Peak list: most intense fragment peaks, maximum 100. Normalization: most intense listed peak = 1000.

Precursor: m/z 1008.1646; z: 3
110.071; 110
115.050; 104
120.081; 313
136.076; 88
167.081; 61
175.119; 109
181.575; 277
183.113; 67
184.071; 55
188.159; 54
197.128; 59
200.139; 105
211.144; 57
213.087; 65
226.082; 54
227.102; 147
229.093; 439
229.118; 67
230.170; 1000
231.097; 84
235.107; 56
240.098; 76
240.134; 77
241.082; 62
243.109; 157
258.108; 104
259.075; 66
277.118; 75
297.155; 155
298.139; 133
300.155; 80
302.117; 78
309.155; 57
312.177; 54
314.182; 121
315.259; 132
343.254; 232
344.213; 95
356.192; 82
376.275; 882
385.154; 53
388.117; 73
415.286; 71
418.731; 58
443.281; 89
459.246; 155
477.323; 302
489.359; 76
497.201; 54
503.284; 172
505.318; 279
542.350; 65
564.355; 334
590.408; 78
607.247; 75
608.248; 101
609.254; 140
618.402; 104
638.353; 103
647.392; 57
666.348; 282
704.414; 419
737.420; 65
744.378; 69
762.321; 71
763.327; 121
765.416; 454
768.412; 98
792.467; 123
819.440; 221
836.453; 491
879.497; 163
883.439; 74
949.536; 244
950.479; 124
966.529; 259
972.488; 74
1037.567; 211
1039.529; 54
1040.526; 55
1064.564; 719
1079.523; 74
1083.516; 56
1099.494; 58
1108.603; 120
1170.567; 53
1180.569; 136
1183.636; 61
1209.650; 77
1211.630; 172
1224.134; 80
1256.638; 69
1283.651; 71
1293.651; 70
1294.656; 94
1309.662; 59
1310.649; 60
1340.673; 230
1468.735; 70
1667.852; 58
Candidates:
1. GGNIGDGGGAADRVINQILTEMDGM(ox)STK(tmt) [90%]
Modified residues: oxidation on M25 and a TMT 6/10/11-plex tag on K28; Chemical formula: C120[13C]4H209N36[15N]O46S2; Monoisotopic mass: 3021.4698 Da; Mass error: +0.7 ppm; Bonds covered: 8 of 27; Taxon: Mus musculus; Stretches of unproven order: I4-I15, N16-M22, G24-M25
Ion assignments: 230.17 -> tag ion; 376.28 -> y1; 229.09 -> b3; 704.41 -> y5-CH4SO; 564.36 -> y3; 477.32 -> y2; 819.44 -> y6-CH4SO; 1180.57 -> y9-CH4SO; 950.48 -> y7-CH4SO; 115.05 -> b2; 768.41 -> y5; 1294.66 -> y10-CH4SO isotope; 883.44 -> y6; 1079.52 -> y8-CH4SO; 1293.65 -> y10-CH4SO; 1310.65 -> b15; 647.39 -> y4-CH4SO; 497.20 -> b6-NH3

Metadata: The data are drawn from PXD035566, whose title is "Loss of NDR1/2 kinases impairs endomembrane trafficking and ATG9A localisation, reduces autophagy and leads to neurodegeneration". In terms of species, the sample is from Mus musculus. Sample details: strain: C57BL/6J background; material: hippocampus; time: postnatal day 20; extract: total proteome (phospho-enrichment flow-through), high-pH reversed-phase fraction; tmt mix: 5 control and 5 Ndr1/2 double knockout hippocampi; fraction: high-pH fraction 4. Peptides were generated by digestion with trypsin. Acquisition details: instrument Orbitrap Eclipse, fragmentation HCD.